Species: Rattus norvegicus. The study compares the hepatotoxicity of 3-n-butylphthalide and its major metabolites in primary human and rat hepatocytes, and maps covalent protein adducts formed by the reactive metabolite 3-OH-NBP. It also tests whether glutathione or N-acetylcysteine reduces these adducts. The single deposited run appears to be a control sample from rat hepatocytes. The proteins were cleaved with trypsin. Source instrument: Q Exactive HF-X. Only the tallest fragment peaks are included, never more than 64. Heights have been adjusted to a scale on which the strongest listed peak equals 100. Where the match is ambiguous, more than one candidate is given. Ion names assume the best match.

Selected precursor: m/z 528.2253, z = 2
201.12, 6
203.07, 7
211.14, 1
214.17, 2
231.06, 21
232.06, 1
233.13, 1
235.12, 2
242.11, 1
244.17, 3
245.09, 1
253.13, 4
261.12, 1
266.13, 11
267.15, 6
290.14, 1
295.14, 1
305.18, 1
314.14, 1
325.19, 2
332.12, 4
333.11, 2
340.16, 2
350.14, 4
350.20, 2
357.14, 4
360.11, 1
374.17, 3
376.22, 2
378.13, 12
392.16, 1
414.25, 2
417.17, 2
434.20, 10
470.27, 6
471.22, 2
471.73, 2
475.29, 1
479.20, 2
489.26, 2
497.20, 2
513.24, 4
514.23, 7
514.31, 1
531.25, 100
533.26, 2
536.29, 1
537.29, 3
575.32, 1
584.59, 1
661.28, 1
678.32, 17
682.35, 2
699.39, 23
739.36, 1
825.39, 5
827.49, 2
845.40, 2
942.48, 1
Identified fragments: none
Best candidate: no confident match
Measured neutral mass: 1054.436 Da